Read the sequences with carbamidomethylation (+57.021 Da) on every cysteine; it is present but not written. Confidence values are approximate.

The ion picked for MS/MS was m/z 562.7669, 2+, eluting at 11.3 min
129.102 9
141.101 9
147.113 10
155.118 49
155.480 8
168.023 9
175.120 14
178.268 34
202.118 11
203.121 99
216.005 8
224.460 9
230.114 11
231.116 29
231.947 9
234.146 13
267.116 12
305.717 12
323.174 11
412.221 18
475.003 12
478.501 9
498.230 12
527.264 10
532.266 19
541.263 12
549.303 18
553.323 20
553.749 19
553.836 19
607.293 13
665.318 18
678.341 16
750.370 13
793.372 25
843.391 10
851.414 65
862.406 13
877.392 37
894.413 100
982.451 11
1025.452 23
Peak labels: y1 147.113, y2 234.146, y5 549.303, y6 678.341, y7 793.372, y8 894.413, y9 1025.452, b2 231.116, y1-H2O 129.102, y5-NH3 532.266, y8-NH3 877.392, a2 203.121
Best match: VMTDESGK[Carbamyl]SK
Confidence: 0.90
Also possible: none found
Mods: carbamylation on K8; Calculated mass: 1123.5179 Da; Precursor mass error: +1.2 ppm; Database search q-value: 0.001; Order not fixed by the main ion series: S6-K8

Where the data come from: Sample from Mus musculus. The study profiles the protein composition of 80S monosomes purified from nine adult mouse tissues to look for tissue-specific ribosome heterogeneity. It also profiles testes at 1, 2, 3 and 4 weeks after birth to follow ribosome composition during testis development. Sample conditions: material: testis; time: adult; extract: 80S ribosome (monosome) proteins. Peptides were generated by digestion with trypsin. Mass spectrometer Orbitrap Fusion Lumos, fragmentation HCD.